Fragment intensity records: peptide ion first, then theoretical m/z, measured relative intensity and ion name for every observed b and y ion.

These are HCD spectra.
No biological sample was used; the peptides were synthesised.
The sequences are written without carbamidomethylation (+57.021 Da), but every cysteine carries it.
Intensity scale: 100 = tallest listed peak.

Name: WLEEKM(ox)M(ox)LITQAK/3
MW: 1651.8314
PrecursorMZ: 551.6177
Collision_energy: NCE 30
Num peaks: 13
147.113 25 y1
218.150 27 y2
300.171 21 b2
346.208 7 y3
447.256 73 y4
548.299 34 y9++
560.340 51 y5
612.820 40 y10++
673.424 24 y6
677.341 87 y11++
733.883 100 y12++
820.460 16 y7
967.495 16 y8

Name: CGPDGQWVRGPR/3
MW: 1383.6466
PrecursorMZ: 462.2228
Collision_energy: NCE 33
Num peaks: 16
175.119 31 y1
218.059 13 b2
243.151 2 y4++
272.172 3 y2
292.685 1 y5++
315.112 2 b3
329.193 9 y3
385.725 5 y6++
430.139 1 b4
449.754 3 y7++
478.265 100 y8++
485.294 1 y4
535.778 59 y9++
584.305 89 y10++
612.815 65 y11++
955.522 1 y8

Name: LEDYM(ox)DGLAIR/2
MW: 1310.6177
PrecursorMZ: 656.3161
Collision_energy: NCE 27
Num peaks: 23
175.119 21 y1
243.134 64 b2
288.203 19 y2
358.161 46 b3
359.240 38 y3
396.208 11 y7++
472.324 8 y4
477.739 13 y8++
521.224 7 b4
529.346 37 y5
535.253 10 y9++
599.774 8 y10++
644.373 61 y6
668.260 5 b5
783.287 5 b6
791.408 54 y7
840.308 3 b7
953.392 3 b8
954.471 31 y8
1024.429 3 b9
1069.498 100 y9
1137.513 1 b10
1198.541 13 y10

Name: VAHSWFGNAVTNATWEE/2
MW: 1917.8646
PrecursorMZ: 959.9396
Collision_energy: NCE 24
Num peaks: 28
148.060 3 y1
277.103 37 y2
308.172 9 b3
395.204 8 b4
463.182 78 y3
485.730 5 b9++
564.230 33 y4
581.283 13 b5
635.267 14 y5
642.810 4 b12++
678.328 33 b13++
728.352 27 b6
728.852 22 b14++
749.310 10 y6
785.373 8 b7
821.892 18 b15++
850.358 32 y7
886.413 13 b16++
899.416 22 b8
949.426 8 y8
970.453 53 b9
1069.521 100 b10
1170.569 23 b11
1191.528 8 y11
1284.612 27 b12
1355.649 58 b13
1456.697 66 b14
1642.776 17 b15

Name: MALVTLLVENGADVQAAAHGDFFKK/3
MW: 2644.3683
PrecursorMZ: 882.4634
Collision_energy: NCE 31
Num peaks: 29
147.113 27 y1
203.085 79 b2
275.208 14 y2
316.169 100 b3
415.237 20 b4
422.276 7 y3
516.285 15 b5
569.345 15 y4
610.315 10 y11++
629.369 17 b6
659.849 8 y12++
717.362 8 y13++
741.393 22 y6
781.392 19 y15++
838.413 30 y16++
878.452 26 y7
902.934 51 y17++
949.489 20 y8
952.469 74 y18++
1009.010 56 y19++
1020.526 19 y9
1065.553 33 y20++
1091.563 28 y10
1116.076 56 y21++
1165.611 14 y22++
1219.622 23 y11
1318.690 16 y12
1433.717 12 y13
1561.776 12 y15